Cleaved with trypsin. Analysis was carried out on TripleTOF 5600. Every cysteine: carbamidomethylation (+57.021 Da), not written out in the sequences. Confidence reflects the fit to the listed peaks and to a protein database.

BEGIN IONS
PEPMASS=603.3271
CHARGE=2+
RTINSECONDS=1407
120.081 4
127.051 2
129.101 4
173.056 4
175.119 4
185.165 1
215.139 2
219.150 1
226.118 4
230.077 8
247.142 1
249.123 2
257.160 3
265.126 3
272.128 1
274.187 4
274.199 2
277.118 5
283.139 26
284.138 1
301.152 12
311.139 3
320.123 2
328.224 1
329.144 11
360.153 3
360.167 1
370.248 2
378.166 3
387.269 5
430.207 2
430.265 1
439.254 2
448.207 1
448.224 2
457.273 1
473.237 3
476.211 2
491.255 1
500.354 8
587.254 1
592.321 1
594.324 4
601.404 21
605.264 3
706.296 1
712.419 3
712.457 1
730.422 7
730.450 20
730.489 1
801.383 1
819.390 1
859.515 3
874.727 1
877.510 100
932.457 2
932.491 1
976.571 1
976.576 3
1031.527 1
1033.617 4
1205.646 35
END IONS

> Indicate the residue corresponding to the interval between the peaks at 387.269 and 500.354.
The peaks are 113.085 apart, matching leucine or isoleucine (L/I) with residue mass 113.084.

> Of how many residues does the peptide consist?
The peptide is 11 residues long.

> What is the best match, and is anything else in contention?
GDGVFETLLVR
Reliability: 0.99

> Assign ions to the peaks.
120.08 → imm(F)
173.06 → b2
175.12 → y1
215.14 → int TL
219.15 → int VF-CO
230.08 → b3
247.14 → int VF
249.12 → int FE-CO
257.16 → y2-NH3
272.13 → int DGV
274.19 → y2
277.12 → int FE
301.15 → a4
311.14 → b4-H2O
328.22 → int TLL
329.14 → b4
360.15 → int FET-H2O
370.25 → y3-NH3
378.17 → int FET
387.27 → y3
430.27 → y7-H2O^2
439.25 → y7^2
448.22 → a5
476.21 → b5
491.26 → int FETL
500.35 → y4
587.25 → b6-H2O
594.32 → prec-H2O^2
601.40 → y5
605.26 → b6
706.30 → b7
712.42 → y6-H2O
730.45 → y6
801.38 → b8-H2O
819.39 → b8
859.52 → y7-H2O
877.51 → y7
932.46 → b9
976.58 → y8
1031.53 → b10
1033.62 → y9
1205.65 → prec

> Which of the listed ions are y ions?
y1, y2, y3, y4, y5, y6, y7, y8 and y9.

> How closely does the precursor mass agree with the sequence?
The m/z should be 603.3299 in theory, so the error is -4.6 ppm.

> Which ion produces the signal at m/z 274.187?
m/z 274.187 is identified as y2, representing the last 2 residues (VR), charge 1+.